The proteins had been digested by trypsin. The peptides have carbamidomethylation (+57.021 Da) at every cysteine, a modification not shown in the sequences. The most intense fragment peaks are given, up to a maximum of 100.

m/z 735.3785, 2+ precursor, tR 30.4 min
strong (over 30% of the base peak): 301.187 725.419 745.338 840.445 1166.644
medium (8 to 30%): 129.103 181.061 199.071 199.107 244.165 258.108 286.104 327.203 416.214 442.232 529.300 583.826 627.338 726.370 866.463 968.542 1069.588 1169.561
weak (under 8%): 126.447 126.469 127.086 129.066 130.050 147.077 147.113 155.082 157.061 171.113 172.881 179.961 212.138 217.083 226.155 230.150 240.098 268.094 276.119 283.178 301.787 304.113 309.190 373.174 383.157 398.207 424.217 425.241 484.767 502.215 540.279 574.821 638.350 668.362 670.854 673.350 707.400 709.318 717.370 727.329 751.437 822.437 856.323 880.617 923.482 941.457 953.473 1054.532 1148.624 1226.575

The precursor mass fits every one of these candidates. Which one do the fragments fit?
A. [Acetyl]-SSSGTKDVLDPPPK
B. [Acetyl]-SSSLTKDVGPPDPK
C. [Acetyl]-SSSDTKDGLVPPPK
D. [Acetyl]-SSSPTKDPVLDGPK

Answer: D

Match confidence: 0.99
Fragment ions: 147.113 -> y1+ | 244.165 -> y2+ | 301.187 -> y3+ | 416.214 -> y4+ | 529.300 -> y5+ | 725.419 -> y7+ | 840.445 -> y8+ | 968.542 -> y9+ | 484.767 -> y9++ | 1069.588 -> y10+ | 1166.644 -> y11+ | 583.826 -> y11++ | 627.338 -> y12++ | 670.854 -> y13++ | 130.050 -> b1+ | 217.083 -> b2+ | 304.113 -> b3+ | 502.215 -> b5+ | 745.338 -> b7+ | 373.174 -> b7++ | 941.457 -> b9+ | 1054.532 -> b10+ | 1169.561 -> b11+ | 1226.575 -> b12+ | 129.103 -> y1-H2O+ | 226.155 -> y2-H2O+ | 283.178 -> y3-H2O+ | 398.207 -> y4-H2O+ | 707.400 -> y7-H2O+ | 822.437 -> y8-H2O+ | 1148.624 -> y11-H2O+ | 574.821 -> y11-H2O++ | 199.071 -> b2-H2O+ | 286.104 -> b3-H2O+ | 383.157 -> b4-H2O+ | 727.329 -> b7-H2O+ | 276.119 -> a3+ | 726.370 -> parent-H2O++ | 127.086 -> int. GP-CO | 155.082 -> int. GP | 171.113 -> int. PT-CO | 199.107 -> int. PT | 212.138 -> int. TK-H2O | 230.150 -> int. TK | 309.190 -> int. PTK-H2O | 327.203 -> int. PTK | 425.241 -> int. DPVL | 442.232 -> int. PTKD | 638.350 -> int. PTKDPV